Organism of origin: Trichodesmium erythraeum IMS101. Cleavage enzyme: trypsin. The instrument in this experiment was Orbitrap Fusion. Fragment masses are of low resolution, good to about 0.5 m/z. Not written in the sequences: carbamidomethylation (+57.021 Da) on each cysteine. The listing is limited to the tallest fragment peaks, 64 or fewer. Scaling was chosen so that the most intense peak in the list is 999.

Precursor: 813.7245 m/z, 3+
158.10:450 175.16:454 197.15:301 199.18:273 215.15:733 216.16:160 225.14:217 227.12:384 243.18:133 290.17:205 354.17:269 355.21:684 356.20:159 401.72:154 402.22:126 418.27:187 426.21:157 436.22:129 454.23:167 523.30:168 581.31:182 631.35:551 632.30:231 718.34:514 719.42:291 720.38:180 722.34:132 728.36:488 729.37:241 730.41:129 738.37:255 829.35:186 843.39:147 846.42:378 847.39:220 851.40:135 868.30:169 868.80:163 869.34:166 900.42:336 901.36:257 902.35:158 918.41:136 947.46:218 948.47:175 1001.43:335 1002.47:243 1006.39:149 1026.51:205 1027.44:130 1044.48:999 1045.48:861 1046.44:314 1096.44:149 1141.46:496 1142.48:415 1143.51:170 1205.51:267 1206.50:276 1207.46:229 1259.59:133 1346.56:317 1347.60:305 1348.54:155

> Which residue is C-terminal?
R = arginine.

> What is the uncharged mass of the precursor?
The value is 2438.152 Da, the product of (m/z − 1.00728) and 3.

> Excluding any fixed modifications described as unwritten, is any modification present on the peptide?
No, nothing to report.

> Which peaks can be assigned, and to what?
y1-NH3	158.10
y1	175.16
a2	215.15
b2-H2O	225.14
b2	243.18
y2	290.17
b3-H2O	354.17
y5	631.35
y5+i	632.30
y6	718.34
y6+i	719.42
y7-NH3	829.35
b8	843.39
y7	846.42
y7+i	847.39
y8	947.46
y9-H2O	1026.51
y9	1044.48
y11	1259.59
y12	1346.56
y12+i	1347.60

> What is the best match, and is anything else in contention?
- EIEASQGQHISSQPTQSPIMDR [0.99]

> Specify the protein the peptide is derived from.
Phytanoyl-CoA dioxygenase (Tery_3102, Q10ZT9), residues 54 to 75.